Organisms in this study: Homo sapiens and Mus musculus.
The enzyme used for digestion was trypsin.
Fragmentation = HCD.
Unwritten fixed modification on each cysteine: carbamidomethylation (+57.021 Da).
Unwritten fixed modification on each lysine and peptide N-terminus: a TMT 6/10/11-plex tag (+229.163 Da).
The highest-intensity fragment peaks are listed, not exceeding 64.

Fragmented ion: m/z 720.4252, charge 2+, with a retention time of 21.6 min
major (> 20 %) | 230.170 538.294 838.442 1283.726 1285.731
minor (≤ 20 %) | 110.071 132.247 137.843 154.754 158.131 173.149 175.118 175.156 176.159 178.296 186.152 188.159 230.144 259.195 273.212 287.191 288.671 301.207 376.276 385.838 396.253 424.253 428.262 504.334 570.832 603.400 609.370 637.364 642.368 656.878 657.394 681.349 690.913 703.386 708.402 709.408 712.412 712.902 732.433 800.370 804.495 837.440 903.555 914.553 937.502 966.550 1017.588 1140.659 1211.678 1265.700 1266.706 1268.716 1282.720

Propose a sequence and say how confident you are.
GHNVAEVQK
Est. probability: 90%
Alternative assignments: none in contention

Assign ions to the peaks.
intact tag at 230.170 | b3 at 538.294 | y1 at 376.276 | b1 at 287.191 | y2 at 504.334 | b4 at 637.364 | a2 at 396.253 | y3 at 603.400 | b2 at 424.253 | a4 at 609.370 | b6 at 837.440 | b5 at 708.402 | a1 at 259.195 | y4 at 732.433 | immonium H at 110.071

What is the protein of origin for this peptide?
Slit homolog 2 protein (SLIT2, O94813, Homo sapiens), residues 244 to 252; the same sequence is also encoded elsewhere (other genes: 1).

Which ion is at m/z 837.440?
The peak at m/z 837.440 belongs to b6, i.e. the first 6 residues (GHNVAE), charge 1+.